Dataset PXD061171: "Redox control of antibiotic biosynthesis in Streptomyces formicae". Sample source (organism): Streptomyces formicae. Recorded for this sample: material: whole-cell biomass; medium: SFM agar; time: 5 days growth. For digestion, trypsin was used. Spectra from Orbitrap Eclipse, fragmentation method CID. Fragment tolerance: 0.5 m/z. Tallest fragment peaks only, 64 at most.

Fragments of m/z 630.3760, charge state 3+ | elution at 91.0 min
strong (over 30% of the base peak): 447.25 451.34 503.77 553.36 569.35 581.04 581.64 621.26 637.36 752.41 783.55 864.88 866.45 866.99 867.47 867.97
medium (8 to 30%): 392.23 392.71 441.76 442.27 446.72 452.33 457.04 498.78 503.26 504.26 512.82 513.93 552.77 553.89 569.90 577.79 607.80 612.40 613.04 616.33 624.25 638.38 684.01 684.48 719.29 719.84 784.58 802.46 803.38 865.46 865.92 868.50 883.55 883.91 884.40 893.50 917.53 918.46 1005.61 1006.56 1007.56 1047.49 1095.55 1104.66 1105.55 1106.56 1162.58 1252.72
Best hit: [+304.2071]-RSYLSLLDWK[+304.2071]
How sure: high
Modifications: a TMTpro tag on the N-terminus and a TMTpro tag on K10
Mass error: -0.3 ppm
Explained intensity: 31%
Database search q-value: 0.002
Precursor neutral mass: 1888.106 Da
Residues the ladder does not order: R1-L6
Fragment matches: 447.25 b5-H2O^2; 451.34 y1; 452.33 y1 M+1; 503.77 b6-H2O^2; 512.82 b6^2; 569.35 b7^2; 637.36 y2; 638.38 y2 M+1; 719.84 b9^2; 752.41 y3; 865.46 y4; 893.50 b5-H2O; 1006.56 b6-H2O; 1007.56 b6-H2O M+1; 1252.72 b8